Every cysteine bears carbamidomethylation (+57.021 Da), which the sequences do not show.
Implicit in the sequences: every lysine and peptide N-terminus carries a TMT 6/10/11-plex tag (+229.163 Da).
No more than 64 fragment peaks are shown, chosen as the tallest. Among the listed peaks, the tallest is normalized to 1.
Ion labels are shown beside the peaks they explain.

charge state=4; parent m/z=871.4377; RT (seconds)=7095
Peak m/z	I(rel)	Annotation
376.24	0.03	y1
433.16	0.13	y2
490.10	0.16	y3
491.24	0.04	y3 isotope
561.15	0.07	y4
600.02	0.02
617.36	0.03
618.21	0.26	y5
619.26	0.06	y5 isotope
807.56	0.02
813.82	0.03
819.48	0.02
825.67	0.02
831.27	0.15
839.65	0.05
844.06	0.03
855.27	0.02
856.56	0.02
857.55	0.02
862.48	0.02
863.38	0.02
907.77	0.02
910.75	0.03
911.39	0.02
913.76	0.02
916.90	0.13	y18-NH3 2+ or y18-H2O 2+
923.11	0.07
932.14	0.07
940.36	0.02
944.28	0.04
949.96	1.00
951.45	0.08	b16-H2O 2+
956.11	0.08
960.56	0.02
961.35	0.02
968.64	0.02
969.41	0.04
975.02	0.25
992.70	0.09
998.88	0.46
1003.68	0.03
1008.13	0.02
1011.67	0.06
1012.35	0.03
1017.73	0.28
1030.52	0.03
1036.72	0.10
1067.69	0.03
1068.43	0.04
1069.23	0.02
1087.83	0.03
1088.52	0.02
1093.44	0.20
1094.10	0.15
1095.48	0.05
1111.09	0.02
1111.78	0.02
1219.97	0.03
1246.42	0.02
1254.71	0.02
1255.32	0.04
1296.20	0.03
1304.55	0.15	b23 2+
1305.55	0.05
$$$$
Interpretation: STSVSGEIYTLEHNDGSQSDTAVGTVGAGGK (almost certain)
Modifications: only the fixed ones
Molecular formula: C140[13C]8H238N38[15N]2O56
Calculated monoisotopic mass: 3481.7214 Da
Error: +0.1 ppm
Matched intensity: 22%
Protein: Regulating synaptic membrane exocytosis protein 1 (Rims1, Q99NE5)
Residues: 1169-1199
Order not shown by the fragments: S1-V23, G24-V26

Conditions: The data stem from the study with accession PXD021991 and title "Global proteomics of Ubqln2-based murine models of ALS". Species in the dataset: Homo sapiens and Mus musculus. Conditions of this sample: material: hippocampus; tmt channels: Ubqln2 knockout and wild type littermates mixed; method: TMT10-plex SPS-MS3, Orbitrap Fusion; fraction: 10. The digestion used trypsin. Fragmentation: CID. Expect fragment mass errors of up to 0.5 m/z.